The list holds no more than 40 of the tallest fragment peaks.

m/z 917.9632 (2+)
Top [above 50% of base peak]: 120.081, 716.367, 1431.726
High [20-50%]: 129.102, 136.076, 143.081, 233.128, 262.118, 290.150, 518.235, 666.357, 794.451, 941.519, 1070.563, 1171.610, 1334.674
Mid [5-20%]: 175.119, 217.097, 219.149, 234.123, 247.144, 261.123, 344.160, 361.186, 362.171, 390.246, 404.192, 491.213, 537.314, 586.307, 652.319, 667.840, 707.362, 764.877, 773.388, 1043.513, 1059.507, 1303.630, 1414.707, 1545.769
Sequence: [Carbamyl]-VFNPYTEFKEFSRK, confident, 99%
Mods: carbamylation on the N-terminus; Elemental formula: C86H123N21O24; Calculated mass: 1833.9050 Da; Precursor mass error: +3.7 ppm; Explained intensity: 85%; Bonds covered: 11 of 13; Protein: EF-hand domain-containing protein D2 (EFHD2, Q96C19); Taxon: Homo sapiens; Order not shown by the fragments: S12-K14
Assignments: 120.08 (imm(F)), 129.10 (y1-H2O), 136.08 (imm(Y)), 143.08 (b1), 233.13 (internal PY-CO), 234.12 (internal FN-CO), 261.12 (internal PY), 262.12 (internal FN), 290.15 (b2), 344.16 (internal PYT-H2O), 362.17 (internal PYT), 390.25 (y3), 404.19 (b3), 491.21 (internal PYTE), 537.31 (y4), 586.31 (y9++), 666.36 (y5), 667.84 (y10++), 707.36 (y11-H2O++), 716.37 (y11++), 764.88 (y12-NH3++), 773.39 (y12++), 794.45 (y6), 941.52 (y7), 1070.56 (y8), 1171.61 (y9), 1334.67 (y10), 1414.71 (y11-NH3), 1431.73 (y11), 1545.77 (y12)

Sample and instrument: Source organism: Homo sapiens. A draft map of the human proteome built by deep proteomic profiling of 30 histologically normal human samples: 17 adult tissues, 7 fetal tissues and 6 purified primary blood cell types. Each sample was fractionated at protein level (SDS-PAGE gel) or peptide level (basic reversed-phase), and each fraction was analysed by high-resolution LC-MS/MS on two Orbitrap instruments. The sample: clinical group: histologically normal; time: adult; material: natural killer cells; extract: basic reversed-phase peptide fractionation; method: basic reversed-phase fractionation, LTQ Orbitrap Elite; fraction: 22. The peptides result from digestion with trypsin. Tandem mass spectra were obtained by HCD.